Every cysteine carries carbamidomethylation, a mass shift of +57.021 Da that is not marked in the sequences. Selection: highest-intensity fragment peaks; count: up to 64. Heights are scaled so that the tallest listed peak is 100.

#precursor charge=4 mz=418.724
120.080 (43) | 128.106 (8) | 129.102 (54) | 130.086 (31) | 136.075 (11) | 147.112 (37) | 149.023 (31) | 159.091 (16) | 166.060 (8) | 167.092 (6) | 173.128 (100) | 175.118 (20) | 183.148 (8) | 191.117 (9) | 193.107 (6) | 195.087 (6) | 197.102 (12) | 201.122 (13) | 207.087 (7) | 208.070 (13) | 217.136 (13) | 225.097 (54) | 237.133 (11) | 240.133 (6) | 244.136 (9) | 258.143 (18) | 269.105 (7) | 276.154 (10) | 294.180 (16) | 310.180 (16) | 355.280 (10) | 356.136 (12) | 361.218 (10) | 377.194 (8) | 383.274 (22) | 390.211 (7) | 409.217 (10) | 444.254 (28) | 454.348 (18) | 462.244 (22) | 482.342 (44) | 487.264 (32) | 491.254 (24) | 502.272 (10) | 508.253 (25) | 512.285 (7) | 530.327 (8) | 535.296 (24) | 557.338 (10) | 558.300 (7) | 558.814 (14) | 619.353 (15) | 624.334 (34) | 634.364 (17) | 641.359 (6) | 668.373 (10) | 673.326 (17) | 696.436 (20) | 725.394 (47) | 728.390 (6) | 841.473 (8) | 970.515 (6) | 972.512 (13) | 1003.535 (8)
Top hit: SLSHMLTVRLEEEK
Confidence: 99%
Mods: none
Calculated monoisotopic mass: 1670.8662 Da
Bond coverage: 7 of 13
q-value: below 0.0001
From protein: Coatomer subunit beta (COPB1, A0A671UWT9)
Position in protein: 638-651
Organism: Sparus aurata
Annotated peaks: y1-H2O 129.102, y1-NH3 130.086, y1 147.112, a2 173.128, b2 201.122, y2-H2O 258.143, y2 276.154, int(SHM) 356.136, y11 3+ 462.244, y12 3+ 491.254, y8 2+ 502.272, y9 2+ 558.814, y10 2+ 624.334, y8 1003.535
Further peaks fit a co-eluting peptide: VHIGQVIM[+15.9949]SVR, 3+, precursor 418.90. Ions: y1 175.118, b2 237.133, y3 361.218, y4 508.253, b5 535.296, b6 634.364

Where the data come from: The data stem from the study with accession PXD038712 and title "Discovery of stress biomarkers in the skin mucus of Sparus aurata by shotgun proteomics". Source species: Sparus aurata. Sample conditions: material: skin mucus; treatment: hypoxia. Proteolysis: trypsin. Analysis was carried out on Q Exactive.